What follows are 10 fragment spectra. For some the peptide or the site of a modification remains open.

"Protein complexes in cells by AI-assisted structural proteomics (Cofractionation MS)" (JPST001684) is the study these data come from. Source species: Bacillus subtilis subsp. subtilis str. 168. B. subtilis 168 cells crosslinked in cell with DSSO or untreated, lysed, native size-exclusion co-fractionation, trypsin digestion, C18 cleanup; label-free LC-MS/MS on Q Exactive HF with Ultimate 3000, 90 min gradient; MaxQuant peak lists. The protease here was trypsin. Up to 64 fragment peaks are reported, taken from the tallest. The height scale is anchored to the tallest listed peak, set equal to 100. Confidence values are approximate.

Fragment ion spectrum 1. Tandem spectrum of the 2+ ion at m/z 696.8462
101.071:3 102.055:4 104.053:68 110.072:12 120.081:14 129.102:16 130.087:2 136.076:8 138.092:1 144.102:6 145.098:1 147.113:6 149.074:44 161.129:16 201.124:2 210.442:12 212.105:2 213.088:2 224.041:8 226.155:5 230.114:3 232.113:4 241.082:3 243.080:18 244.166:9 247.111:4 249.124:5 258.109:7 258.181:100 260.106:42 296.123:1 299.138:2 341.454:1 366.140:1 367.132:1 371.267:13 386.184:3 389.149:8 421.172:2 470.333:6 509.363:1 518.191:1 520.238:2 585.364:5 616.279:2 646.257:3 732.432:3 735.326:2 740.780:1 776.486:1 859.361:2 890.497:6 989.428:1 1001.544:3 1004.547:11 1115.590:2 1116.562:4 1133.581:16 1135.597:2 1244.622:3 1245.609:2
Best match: not identified
Precursor neutral mass: 1391.678 Da

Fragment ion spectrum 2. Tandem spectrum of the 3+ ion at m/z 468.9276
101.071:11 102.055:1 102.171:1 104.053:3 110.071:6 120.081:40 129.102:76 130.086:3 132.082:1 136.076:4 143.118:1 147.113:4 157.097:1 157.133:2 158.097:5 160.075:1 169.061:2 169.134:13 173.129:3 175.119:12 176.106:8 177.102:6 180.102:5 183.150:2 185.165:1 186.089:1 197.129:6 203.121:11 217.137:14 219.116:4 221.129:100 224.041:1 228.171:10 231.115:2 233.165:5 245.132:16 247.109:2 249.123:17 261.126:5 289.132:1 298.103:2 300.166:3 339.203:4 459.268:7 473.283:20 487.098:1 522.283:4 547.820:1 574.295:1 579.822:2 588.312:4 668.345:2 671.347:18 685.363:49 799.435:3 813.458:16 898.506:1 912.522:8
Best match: unidentified
Precursor neutral mass: 1403.761 Da

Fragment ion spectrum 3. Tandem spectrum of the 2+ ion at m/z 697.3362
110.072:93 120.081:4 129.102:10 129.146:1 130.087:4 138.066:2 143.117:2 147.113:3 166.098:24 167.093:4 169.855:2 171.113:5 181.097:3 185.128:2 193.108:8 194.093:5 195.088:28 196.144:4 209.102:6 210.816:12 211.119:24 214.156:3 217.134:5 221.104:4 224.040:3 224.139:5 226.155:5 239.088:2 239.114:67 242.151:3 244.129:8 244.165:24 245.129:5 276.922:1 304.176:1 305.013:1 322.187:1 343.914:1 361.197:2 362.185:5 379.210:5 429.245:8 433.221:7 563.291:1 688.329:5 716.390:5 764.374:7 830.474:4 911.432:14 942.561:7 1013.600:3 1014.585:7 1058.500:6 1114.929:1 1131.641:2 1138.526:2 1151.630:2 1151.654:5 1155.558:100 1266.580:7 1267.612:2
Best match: HTPFFSNYRPQ
How sure: 99%
Other possibilities: none found
Modifications: none; Precursor error: +0.3 ppm; Bonds covered: 6 of 10; Taxon: Bacillus subtilis; Precursor neutral mass: 1392.658 Da
Fragment annotation: 244.129 is y2 +PQ, 563.291 is y4 +YR, 764.374 is y6 +SN, 911.432 is y7 +F, 1058.500 is y8 +F, 1155.558 is y9 +P, 239.114 is b2 +HT, 1138.526 is y9-17, 221.104 is b2-18, 211.119 is a2, 688.329 is precursor-18^2+, 217.134 is internal PF-28, 245.129 is internal PF, 110.072 is imm(H), 120.081 is imm(F)

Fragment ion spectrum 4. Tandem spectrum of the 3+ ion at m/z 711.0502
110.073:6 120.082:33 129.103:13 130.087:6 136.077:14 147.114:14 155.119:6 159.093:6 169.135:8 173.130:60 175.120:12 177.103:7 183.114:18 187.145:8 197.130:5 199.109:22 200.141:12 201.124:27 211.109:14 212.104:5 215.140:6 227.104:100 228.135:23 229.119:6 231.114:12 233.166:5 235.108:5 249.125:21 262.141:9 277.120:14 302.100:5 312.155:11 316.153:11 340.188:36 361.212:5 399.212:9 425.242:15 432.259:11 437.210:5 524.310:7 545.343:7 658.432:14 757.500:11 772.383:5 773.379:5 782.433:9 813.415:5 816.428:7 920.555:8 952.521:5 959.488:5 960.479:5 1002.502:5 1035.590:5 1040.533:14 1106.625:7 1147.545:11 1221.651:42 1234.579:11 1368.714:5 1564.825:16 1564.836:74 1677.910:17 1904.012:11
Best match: INPEIPVDLVIDHSVQ[Deamidated]VDK
How sure: 75%
Other possibilities: something else, probability 25%
Precursor neutral mass: 2130.129 Da
Fragment annotation: 147.114 is y1 +K, 262.141 is y2 +D, 361.212 is y3 +V, 813.415 is y7, 1368.714 is y12, 1564.825 is y14 +PV, 1677.910 is y15 +I, 1904.012 is y17 +PE, 952.521 is y17^2+, 228.135 is b2 +IN, 129.103 is y1-18, 130.087 is y1-17, 211.109 is b2-17, 437.210 is b4-17, 200.141 is a2, 110.073 is imm(H)

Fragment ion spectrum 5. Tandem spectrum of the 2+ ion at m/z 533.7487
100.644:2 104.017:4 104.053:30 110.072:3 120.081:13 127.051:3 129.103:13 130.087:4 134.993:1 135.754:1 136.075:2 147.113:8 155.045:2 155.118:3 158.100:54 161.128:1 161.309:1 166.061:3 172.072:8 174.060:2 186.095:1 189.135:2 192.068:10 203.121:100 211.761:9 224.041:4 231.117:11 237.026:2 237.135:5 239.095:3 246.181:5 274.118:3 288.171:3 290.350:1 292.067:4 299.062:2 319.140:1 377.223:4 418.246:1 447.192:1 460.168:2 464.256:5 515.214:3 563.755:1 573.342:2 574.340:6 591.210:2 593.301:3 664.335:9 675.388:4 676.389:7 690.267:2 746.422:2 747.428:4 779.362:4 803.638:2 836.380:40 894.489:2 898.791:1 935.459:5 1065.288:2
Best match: not identified
Precursor neutral mass: 1065.483 Da

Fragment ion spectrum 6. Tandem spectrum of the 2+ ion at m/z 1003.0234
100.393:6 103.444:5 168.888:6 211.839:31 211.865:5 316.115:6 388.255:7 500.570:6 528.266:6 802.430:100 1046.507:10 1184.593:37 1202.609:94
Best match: unassigned
Precursor neutral mass: 2004.032 Da

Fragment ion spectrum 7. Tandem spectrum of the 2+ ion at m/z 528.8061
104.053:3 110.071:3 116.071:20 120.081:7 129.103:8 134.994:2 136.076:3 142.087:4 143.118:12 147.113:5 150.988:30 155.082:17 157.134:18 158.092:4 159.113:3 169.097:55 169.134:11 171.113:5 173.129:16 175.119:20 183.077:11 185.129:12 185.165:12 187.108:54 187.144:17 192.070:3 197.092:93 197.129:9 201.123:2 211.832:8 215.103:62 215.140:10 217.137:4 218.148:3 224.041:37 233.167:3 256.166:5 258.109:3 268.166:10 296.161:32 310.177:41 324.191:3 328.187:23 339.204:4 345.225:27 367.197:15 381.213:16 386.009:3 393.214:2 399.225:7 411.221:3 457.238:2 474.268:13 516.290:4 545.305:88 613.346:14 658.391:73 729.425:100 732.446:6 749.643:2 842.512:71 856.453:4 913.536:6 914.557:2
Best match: E[Methyl]ALAIAEGIR
How sure: 90%
Other possibilities: none found
Modifications: methylation on E1; Precursor error: +0.1 ppm; Bonds covered: 7 of 9; Taxon: Bacillus subtilis; Precursor neutral mass: 1055.598 Da
Fragment annotation: 175.119 is y1 +R, 345.225 is y3 +GI, 474.268 is y4 +E, 545.305 is y5 +A, 658.391 is y6 +I, 729.425 is y7 +A, 842.512 is y8 +L, 215.103 is b2 +E[Methyl]A, 328.187 is b3 +L, 399.225 is b4 +A, 158.092 is y1-17, 457.238 is y4-17, 197.092 is b2-18, 310.177 is b3-18, 381.213 is b4-18, 116.071 is a1, 187.108 is a2, 143.118 is internal GI-28, 157.134 is internal AL-28, 171.113 is internal GI, 185.129 is internal AL, 256.166 is internal ALA, 258.109 is internal AEG

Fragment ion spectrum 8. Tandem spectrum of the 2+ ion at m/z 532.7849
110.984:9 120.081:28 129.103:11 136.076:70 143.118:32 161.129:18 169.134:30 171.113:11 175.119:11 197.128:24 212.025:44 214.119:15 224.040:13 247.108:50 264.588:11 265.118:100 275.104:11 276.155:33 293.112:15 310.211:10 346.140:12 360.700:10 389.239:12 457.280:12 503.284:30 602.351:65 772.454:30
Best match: no peptide assigned
Precursor neutral mass: 1063.555 Da

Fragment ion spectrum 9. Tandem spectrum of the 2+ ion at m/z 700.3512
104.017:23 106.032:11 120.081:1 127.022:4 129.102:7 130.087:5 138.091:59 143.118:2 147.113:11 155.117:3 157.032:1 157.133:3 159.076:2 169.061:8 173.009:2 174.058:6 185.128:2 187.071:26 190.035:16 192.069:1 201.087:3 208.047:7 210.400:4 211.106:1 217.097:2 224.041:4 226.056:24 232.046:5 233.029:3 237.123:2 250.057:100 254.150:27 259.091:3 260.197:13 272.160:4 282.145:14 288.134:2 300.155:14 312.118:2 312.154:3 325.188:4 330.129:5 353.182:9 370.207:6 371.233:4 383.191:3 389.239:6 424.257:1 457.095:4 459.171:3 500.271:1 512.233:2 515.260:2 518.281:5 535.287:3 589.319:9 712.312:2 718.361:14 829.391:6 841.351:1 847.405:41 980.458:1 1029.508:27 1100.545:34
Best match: EIQDPDLAEEIK
How sure: 90%
Other possibilities: none found
Modifications: none; Precursor error: +0.0 ppm; Bonds covered: 6 of 11; Taxon: Bacillus subtilis; Precursor neutral mass: 1398.688 Da
Fragment annotation: 147.113 is y1 +K, 260.197 is y2 +I, 389.239 is y3 +E, 518.281 is y4 +E, 589.319 is y5 +A, 1029.508 is y9, 515.260 is y9^2+, 129.102 is y1-18, 130.087 is y1-17, 371.233 is y3-18, 500.271 is y4-18, 353.182 is b3-18

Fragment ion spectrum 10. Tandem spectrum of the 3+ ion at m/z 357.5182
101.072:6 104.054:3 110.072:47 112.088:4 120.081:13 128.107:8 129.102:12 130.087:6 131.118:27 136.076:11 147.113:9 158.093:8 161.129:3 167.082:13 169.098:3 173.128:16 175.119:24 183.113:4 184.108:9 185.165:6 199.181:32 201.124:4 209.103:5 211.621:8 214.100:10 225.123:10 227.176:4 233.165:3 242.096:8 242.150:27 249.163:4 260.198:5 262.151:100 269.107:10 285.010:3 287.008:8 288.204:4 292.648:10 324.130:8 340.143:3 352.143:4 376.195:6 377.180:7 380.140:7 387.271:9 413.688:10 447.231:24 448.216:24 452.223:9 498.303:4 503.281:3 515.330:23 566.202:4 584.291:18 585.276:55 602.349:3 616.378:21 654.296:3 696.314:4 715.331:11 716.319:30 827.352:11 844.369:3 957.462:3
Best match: ILQMHAN[Deamidated]SR
How sure: 85%
Other possibilities: something else, probability 15%
Modifications: deamidation on N7; Precursor error: -1.0 ppm; Bonds covered: 8 of 8; Taxon: Bacillus subtilis; Precursor neutral mass: 1069.533 Da
Fragment annotation: 175.119 is y1 +R, 262.151 is y2 +S, 377.180 is y3 +N[Deamidated], 448.216 is y4 +A, 585.276 is y5 +H, 716.319 is y6 +M, 844.369 is y7 +Q, 957.462 is y8 +L, 227.176 is b2 +IL, 158.093 is y1-17, 827.352 is y7-17, 413.688 is y7-18^2+, 199.181 is a2, 209.103 is internal HA, 242.150 is internal LQ, 269.107 is internal MH, 324.130 is internal HAN[Deamidated], 340.143 is internal MHA, 101.072 is imm(Q), 104.054 is imm(M), 110.072 is imm(H), 112.088 is imm(R-17)